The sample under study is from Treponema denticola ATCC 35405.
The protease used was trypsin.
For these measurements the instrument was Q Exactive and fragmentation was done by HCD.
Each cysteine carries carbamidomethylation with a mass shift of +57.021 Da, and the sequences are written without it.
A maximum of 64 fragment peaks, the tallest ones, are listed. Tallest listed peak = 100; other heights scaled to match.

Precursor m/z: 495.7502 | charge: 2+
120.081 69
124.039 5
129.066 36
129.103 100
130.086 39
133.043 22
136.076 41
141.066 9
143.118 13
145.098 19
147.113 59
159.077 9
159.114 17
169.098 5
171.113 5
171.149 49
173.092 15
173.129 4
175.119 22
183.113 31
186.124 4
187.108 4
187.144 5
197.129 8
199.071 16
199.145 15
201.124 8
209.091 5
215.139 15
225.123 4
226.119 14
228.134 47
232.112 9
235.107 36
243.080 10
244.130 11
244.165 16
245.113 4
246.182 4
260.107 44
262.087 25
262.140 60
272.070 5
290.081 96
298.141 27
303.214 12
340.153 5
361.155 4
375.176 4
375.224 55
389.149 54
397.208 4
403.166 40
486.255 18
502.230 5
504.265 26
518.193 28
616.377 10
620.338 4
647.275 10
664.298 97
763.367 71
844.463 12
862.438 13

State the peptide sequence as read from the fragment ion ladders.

At charge 2+, a precursor m/z of 495.7502 gives a neutral mass of 989.486 Da.

y ladder from the C-terminus, baseline water + proton = 19.018:
y1 147.113: +128.095 = K
y2 262.140: +115.027 = D
y3 375.224: +113.084 = L/I
y4 504.265: +129.041 = E
y5 664.298: +160.033 = C(+57.02)
y6 763.367: +99.069 = V
y7 862.438: +99.071 = V
From: last y ion; to: whole peptide (MH+); difference: 128.06 = perhaps Q, or A + G (order unknown)

The b ions, taken from the N-terminus, build up from a proton (1.007):
b? 129.066: +128.059 = perhaps Q, or A + G (order unknown)
b? 228.134: +99.068 = V

Partial sequence: [128.059]VVCELDK. Any L could be I.

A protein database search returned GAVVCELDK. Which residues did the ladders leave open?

GA weighs 128.059, for the gap of 128.059.
Whole peptide: calculated 989.485 Da, measured 989.486.

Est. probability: 99%
Marked peaks:
* 147.113 = y1
* 262.140 = y2
* 375.224 = y3
* 504.265 = y4
* 664.298 = y5
* 763.367 = y6
* 862.438 = y7
* 129.066 = b2
* 228.134 = b3
* 129.103 = y1-H2O
* 130.086 = y1-NH3
* 244.130 = y2-H2O
* 245.113 = y2-NH3
* 486.255 = y4-H2O
* 647.275 = y5-NH3
* 389.149 = int VCE
* 403.166 = int CEL
* 502.230 = int VCEL
* 518.193 = int CELD
* 133.043 = imm C(cam)